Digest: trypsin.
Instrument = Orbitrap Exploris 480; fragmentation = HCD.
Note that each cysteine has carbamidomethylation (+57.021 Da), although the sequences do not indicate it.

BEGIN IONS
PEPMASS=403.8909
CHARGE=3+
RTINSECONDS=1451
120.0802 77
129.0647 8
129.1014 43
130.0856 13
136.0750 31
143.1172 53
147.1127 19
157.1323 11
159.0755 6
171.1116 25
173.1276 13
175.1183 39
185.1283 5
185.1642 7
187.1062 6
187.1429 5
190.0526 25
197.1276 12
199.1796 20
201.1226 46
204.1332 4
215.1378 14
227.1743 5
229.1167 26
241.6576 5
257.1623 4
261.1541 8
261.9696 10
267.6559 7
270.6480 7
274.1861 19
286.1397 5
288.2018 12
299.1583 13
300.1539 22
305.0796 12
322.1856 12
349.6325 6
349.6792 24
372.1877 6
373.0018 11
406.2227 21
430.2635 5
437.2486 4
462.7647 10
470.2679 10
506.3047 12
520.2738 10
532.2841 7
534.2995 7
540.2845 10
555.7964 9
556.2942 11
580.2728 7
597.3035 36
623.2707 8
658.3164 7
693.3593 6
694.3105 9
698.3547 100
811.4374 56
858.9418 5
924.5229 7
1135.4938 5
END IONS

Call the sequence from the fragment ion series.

The precursor, m/z 403.8909 with charge state 3+, has neutral mass 1208.651 Da.

Start at 19.018 (water plus a proton) and follow the y series from the C-terminus:
y1 175.1183: +156.1005 = R
y2 274.1861: +99.0678 = V
y4 540.2845: +266.0984 = a gap that fits E + H (order open)
y5 597.3035: +57.0190 = G
y6 698.3547: +101.0512 = T
y7 811.4374: +113.0827 = L/I
y8 924.5229: +113.0855 = L/I
How far from the last y ion to MH+? 285.14 = a gap that fits E + R, or V + W (order open)

In the b series, reading runs from the N-terminus and begins at a proton (1.007):
b2 171.1116: +170.1043 = a gap that fits A + V, or G + L/I (order open)
b3 286.1397: +115.0281 = D

Reading, N- to C-terminus: <170.1043>DLLTG<266.0984>VR (unresolved stretches are given as masses). Leu and Ile weigh the same, so both are written L.

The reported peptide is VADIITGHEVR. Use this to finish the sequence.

VA accounts for the 170.1043 gap (calc. 170.106).
HE accounts for the 266.0984 gap (calc. 266.102).
Whole peptide: calculated 1208.651 Da, measured 1208.651.

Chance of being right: 0.99
Matched peaks: y1 (175.1183), y2 (274.1861), y4 (540.2845), y4(2+) (270.6480), y5 (597.3035), y5(2+) (299.1583), y6 (698.3547), y6(2+) (349.6792), y7 (811.4374), y7(2+) (406.2227), y8 (924.5229), y8(2+) (462.7647), y9(2+) (520.2738), y10(2+) (555.7964), b2 (171.1116), b3 (286.1397), y2-NH3 (257.1623), a2 (143.1172), internal TG (159.0755), internal IT-CO (187.1429), internal IT-H2O (197.1276), internal II-CO (199.1796), internal DI-CO (201.1226), internal IT (215.1378), internal II (227.1743), internal DI (229.1167), internal ADI (300.1539), y10(2+)+i (556.2942)